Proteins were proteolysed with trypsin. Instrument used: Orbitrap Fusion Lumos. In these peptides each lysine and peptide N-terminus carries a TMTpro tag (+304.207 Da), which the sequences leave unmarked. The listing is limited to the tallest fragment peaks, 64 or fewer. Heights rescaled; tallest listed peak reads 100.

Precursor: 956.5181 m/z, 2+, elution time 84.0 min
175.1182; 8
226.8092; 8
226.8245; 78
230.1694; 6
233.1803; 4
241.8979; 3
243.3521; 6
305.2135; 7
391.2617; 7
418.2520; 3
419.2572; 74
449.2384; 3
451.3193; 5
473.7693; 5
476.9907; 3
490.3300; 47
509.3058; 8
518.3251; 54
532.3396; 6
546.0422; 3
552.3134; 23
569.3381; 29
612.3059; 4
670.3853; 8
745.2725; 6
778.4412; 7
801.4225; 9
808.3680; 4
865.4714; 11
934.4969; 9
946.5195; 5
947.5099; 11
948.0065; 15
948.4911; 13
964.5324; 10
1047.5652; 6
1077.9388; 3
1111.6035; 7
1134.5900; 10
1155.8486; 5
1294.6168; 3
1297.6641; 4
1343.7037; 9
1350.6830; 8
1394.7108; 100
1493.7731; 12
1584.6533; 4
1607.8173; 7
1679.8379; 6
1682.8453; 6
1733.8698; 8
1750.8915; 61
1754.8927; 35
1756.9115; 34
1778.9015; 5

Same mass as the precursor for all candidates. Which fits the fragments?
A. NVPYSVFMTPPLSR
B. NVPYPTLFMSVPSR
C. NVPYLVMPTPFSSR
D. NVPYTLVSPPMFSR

Choice A (NVPYSVFMTPPLSR). The b and y ions that match come to 17 for A, 8 for B, 8 for C and 8 for D.

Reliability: confident, 99%
Assignments: 175.1182 y1, 305.2135 intact tag, 391.2617 a1, 419.2572 b1, 490.3300 a2, 518.3251 b2, 552.3134 y5-NH3, 569.3381 y5, 670.3853 y6, 778.4412 b4, 801.4225 y7, 865.4714 b5, 946.5195 b6-H2O, 947.5099 parent-H2O^2, 948.0065 parent-NH3^2, 948.4911 y8, 964.5324 b6, 1047.5652 y9, 1111.6035 b7, 1134.5900 y10, 1297.6641 y11, 1343.7037 b9, 1394.7108 y12, 1493.7731 y13